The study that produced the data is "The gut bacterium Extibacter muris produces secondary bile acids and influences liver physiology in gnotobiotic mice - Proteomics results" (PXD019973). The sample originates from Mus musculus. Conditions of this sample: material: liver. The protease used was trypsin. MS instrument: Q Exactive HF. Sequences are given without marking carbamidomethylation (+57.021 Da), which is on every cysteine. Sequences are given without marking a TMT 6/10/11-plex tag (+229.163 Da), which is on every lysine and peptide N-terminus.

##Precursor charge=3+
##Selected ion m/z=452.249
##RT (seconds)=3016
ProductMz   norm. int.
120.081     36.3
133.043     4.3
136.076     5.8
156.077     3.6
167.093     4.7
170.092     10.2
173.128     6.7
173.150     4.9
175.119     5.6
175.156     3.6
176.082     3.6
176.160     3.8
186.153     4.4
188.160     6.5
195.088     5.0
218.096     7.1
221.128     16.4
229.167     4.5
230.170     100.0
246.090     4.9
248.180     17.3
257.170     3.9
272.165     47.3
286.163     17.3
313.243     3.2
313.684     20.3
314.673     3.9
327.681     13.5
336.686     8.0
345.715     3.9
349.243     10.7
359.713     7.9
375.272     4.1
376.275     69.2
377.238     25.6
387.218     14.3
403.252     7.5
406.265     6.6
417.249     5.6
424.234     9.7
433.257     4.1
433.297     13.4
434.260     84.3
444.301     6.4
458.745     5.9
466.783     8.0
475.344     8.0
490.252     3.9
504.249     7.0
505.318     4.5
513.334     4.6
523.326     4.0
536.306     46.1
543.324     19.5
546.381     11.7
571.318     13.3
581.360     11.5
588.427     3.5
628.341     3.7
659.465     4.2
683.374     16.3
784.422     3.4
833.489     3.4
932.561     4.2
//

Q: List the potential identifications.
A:
* FGHTFCK: very high, 99%

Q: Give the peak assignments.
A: 120.081: F immonium, 133.043: C(cam) immonium, 167.093: int(GH-CO), 195.088: int(GH), 230.170: cleaved tag, 286.163: b(3)++, 327.681: b(4)-H2O++, 336.686: b(4)++, 349.243: a(1), 376.275: y(1), 377.238: b(1), 406.265: a(2), 434.260: b(2), 536.306: y(2), 543.324: a(3), 571.318: b(3), 683.374: y(3), 784.422: y(4)